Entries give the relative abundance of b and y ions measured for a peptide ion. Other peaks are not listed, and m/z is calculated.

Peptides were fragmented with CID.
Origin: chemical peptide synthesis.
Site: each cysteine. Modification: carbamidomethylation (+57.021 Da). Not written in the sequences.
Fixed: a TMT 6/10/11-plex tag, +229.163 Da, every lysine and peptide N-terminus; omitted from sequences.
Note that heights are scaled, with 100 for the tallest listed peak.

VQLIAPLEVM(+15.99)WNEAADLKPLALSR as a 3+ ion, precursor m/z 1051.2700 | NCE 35
457.2972/3% b2;563.8791/10% y8^2;570.3813/4% b3;656.4090/7% y6;683.4653/6% b4;692.4297/2% y11^2;754.5024/9% b5;756.9510/1% y12^2
813.9725/1% y13^2;907.0121/2% y14^2;964.6393/1% b7;1013.6669/2% y7;1030.0640/100% y16^2;1093.6819/3% b8;1094.5853/2% y17^2;1126.7510/3% y8
1192.7502/2% b9;1199.6537/6% y19^2;1235.1722/2% y20^2;1241.7778/2% y9;1248.7004/5% b18^2;1291.7144/2% y21^2;1312.8149/2% y10;1339.7856/1% b10
1383.8522/2% y11;1412.2856/2% y23^2

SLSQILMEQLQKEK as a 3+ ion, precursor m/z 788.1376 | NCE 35
317.2022/5% b1;376.2757/17% y1;430.2863/6% b2;431.7917/3% y3^2;495.8210/6% y4^2;505.3183/11% y2;517.3184/5% b3;552.3631/8% y5^2
616.3923/15% y6^2;645.3769/22% b4;680.9136/9% y7^2;746.4339/15% y8^2;758.4610/28% b5;802.9760/13% y9^2;859.5179/11% y10^2;862.5762/15% y3
871.5450/25% b6;923.5472/6% y11^2;929.5472/19% b12^2;967.0633/20% y12^2;990.6348/12% y4;994.0685/29% b13^2;1002.5855/15% b7;1023.6053/12% y13^2
1103.7189/100% y5;1131.6281/12% b8;1231.7775/5% y6;1259.6866/5% b9;1360.8201/3% y7;1372.7708/3% b10;1491.8605/3% y8;1500.8293/2% b11
1604.9446/2% y9

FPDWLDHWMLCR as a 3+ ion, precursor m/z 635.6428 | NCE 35
335.1496/6% y2;377.2386/12% b1;448.2337/16% y3;451.7098/23% y6^2;509.2233/12% y7^2;565.7653/5% y8^2;570.7874/26% b7^2;579.2742/57% y4
589.3184/92% b3;658.8050/100% y9^2;663.8271/24% b8^2;716.3185/2% y10^2;729.3473/16% b9^2;764.8448/6% y11^2;765.3535/85% y5;775.3976/23% b4
785.8893/9% b10^2;865.9047/6% b11^2;888.4817/13% b5;902.4124/14% y6;1003.5087/44% b6;1017.4393/16% y7;1130.5234/2% y8;1140.5675/4% b7

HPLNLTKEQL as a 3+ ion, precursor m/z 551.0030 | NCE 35
260.1605/6% y2;289.1866/9% b3^2;346.2081/52% b4^2;367.2291/33% b1;389.2031/21% y3;402.7501/58% b5^2;424.2580/6% y5^2;453.2740/18% b6^2
464.2819/64% b2;480.8000/12% y6^2;537.8215/15% y7^2;577.3660/33% b3;631.9029/61% b7^2;642.8899/18% y9^2;691.4089/12% b4;696.4242/100% b8^2
746.4610/27% y4;760.4535/12% b9^2;804.4929/6% b5;847.5087/27% y5;960.5927/6% y6;1074.6356/6% y7

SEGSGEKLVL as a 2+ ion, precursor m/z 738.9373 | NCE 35
317.2022/1% b1;444.2918/100% y6^2;446.2448/3% b2;567.3138/10% b7^2;580.8398/2% y9^2;590.2983/1% b4;623.8558/16% b8^2;673.3900/23% b9^2
701.5123/4% y4;776.3624/3% b6;887.5764/1% y6;1031.6299/4% y8;1160.6724/2% y9

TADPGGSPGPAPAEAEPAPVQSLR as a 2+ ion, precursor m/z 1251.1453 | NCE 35
402.2550/4% b2;517.2819/88% b3;671.3562/2% b5;699.4148/8% y6;728.3776/4% b6;815.4097/16% b7;843.9441/5% y17^2;867.5047/36% y8
912.4624/1% b8;969.4839/5% b9;993.0080/7% y21^2;996.5472/5% y9;1050.5215/1% y22^2;1067.5844/14% y10;1086.0400/1% y23^2;1137.5737/11% b11
1196.6270/3% y11;1305.6637/3% b13;1364.7168/19% y13;1434.7063/8% b14;1435.7540/5% y14;1505.7434/3% b15;1532.8068/6% y15;1589.8282/6% y16
1634.7859/19% b16;1686.8810/37% y17;1773.9130/5% y18;1802.8759/5% b18;1830.9344/4% y19;1985.0087/100% y21

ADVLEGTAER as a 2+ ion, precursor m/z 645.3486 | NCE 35
301.2073/14% b1;304.1616/1% y2;375.1987/3% y3;416.2343/100% b2;476.2463/3% y4;515.3027/36% b3;533.2678/81% y5;628.3867/43% b4
662.3104/12% y6;757.4293/74% b5;775.3945/23% y7;814.4508/15% b6;874.4629/82% y8;915.4985/15% b7;986.5356/14% b8;989.4898/22% y9
1115.5781/34% b9

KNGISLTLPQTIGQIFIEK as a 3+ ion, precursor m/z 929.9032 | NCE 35
309.7048/1% y3^2;376.2757/18% y1;379.7499/2% b3^2;436.2919/4% b4^2;439.7811/2% y5^2;479.8079/7% b5^2;503.8104/1% y6^2;505.3183/22% y2
532.3211/1% y7^2;536.3500/13% b6^2;587.4281/61% b1;588.8631/6% y8^2;618.4024/22% y3;639.3870/3% y9^2;643.4158/71% b8^2;691.9422/4% b9^2
701.4710/7% b2;703.4163/3% y10^2;751.9426/68% y11^2;755.9715/16% b10^2;758.4925/1% b3;765.4708/72% y4;806.4954/45% b11^2;808.4847/13% y12^2
859.0085/6% y13^2;863.0374/42% b12^2;871.5765/8% b4;878.5549/35% y5;891.5481/41% b13^2;915.5505/14% y14^2;955.5774/55% b14^2;958.6086/2% b5
1006.6135/12% y6;1012.1194/100% b15^2;1015.6086/1% y16^2;1044.1193/4% y17^2;1063.6349/69% y7;1071.6926/11% b6;1085.6537/45% b16^2;1101.1407/3% y18^2
1142.1957/15% b17^2;1172.7404/10% b7;1176.7190/17% y8;1206.7169/31% b18^2;1277.7666/10% y9;1285.8243/62% b8;1405.8252/3% y10;1502.8781/58% y11
1510.9358/4% b10;1611.9834/2% b11;1615.9620/4% y12;1717.0098/1% y13;1725.0675/2% b12

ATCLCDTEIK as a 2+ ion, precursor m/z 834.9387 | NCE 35
301.2073/10% b1;376.2757/34% y1;402.2550/9% b2;489.3598/37% y2;562.2856/20% b3;618.4024/9% y3;675.3697/21% b4;719.4501/100% y4
950.4273/98% b6;994.5077/26% y6;1051.4750/7% b7;1107.5917/13% y7;1180.5176/38% b8;1267.6224/11% y8;1293.6017/23% b9;1368.6700/19% y9

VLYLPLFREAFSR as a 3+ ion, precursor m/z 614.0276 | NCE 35
175.1190/4% y1;262.1510/4% y2;329.2386/27% b1;383.2037/2% y6^2;409.2194/9% y3;442.3227/28% b2;456.7379/7% y7^2;480.2565/34% y4
513.2800/2% y8^2;561.8063/16% y9^2;605.3860/68% b3;609.2991/10% y5;616.3918/5% b8^2;618.3484/2% y10^2;680.9131/25% b9^2;699.8801/43% y11^2
716.4317/21% b10^2;718.4701/100% b4;756.4221/61% y12^2;789.9659/52% b11^2;815.5228/3% b5;833.4819/84% b12^2;912.4686/1% y7;928.6069/17% b6
1075.6753/3% b7;1122.6055/2% y9